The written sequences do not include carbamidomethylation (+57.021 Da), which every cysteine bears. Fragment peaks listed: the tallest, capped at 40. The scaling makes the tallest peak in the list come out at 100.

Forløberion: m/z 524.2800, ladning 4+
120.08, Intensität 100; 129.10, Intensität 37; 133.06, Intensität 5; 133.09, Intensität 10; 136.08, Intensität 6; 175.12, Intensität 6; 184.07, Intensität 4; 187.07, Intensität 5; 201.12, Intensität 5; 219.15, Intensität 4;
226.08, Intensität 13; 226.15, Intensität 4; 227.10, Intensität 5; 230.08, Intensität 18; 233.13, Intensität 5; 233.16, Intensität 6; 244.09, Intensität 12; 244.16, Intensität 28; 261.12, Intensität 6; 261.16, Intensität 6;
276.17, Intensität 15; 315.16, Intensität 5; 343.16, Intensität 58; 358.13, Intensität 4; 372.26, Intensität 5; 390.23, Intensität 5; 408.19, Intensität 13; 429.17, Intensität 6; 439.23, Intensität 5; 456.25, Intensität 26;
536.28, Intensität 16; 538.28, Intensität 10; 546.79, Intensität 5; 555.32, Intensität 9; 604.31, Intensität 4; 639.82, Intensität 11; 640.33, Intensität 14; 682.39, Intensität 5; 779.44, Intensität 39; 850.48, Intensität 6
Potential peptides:
1. NDLIVFLADQNAPYFKPK with an M+1 precursor [fair]
2. NDLIVFLADQN[Deamidated]APYFKPK [speculative]
3. NDLIVFLADQ[Deamidated]NAPYFKPK [speculative]
Protein: T-cell immunomodulatory protein (ITFG1, Q8TB96)
Position in protein: 71-88
Explained peaks, taking the likeliest candidate:
120.08, Intensität 100 (F immonium); 129.10, Intensität 37 (y1-H2O); 133.06, Intensität 5 (none); 133.09, Intensität 10 (none); 136.08, Intensität 6 (Y immonium); 175.12, Intensität 6 (none); 184.07, Intensität 4 (none); 187.07, Intensität 5 (int(AD)); 201.12, Intensität 5 (none); 219.15, Intensität 4 (none);
226.08, Intensität 13 (none); 226.15, Intensität 4 (y2-H2O); 227.10, Intensität 5 (none); 230.08, Intensität 18 (b2); 233.13, Intensität 5 (int(PY-CO)); 233.16, Intensität 6 (int(FL-CO)); 244.09, Intensität 12 (int(DQ)); 244.16, Intensität 28 (y2); 261.12, Intensität 6 (int(PY)); 261.16, Intensität 6 (int(FL));
276.17, Intensität 15 (int(FK)); 315.16, Intensität 5 (a3); 343.16, Intensität 58 (b3); 358.13, Intensität 4 (int(DQN)); 372.26, Intensität 5 (y3); 390.23, Intensität 5 (y6++); 408.19, Intensität 13 (int(PYF)); 429.17, Intensität 6 (int(ADQN)); 439.23, Intensität 5 (none); 456.25, Intensität 26 (b4);
536.28, Intensität 16 (int(PYFK)); 538.28, Intensität 10 (b5-NH3); 546.79, Intensität 5 (y9++); 555.32, Intensität 9 (b5); 604.31, Intensität 4 (y10++); 639.82, Intensität 11 (y11++); 640.33, Intensität 14 (y11++ 13C); 682.39, Intensität 5 (y5); 779.44, Intensität 39 (y6); 850.48, Intensität 6 (y7)

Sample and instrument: Source organism: Homo sapiens. Sample conditions: material: urine; clinical group: healthy; extract: protein fraction (ultrafiltration retentate, digested); fraction: fraction 6; method: LC-MS/MS, Q Exactive. Spectra were acquired by HCD fragmentation.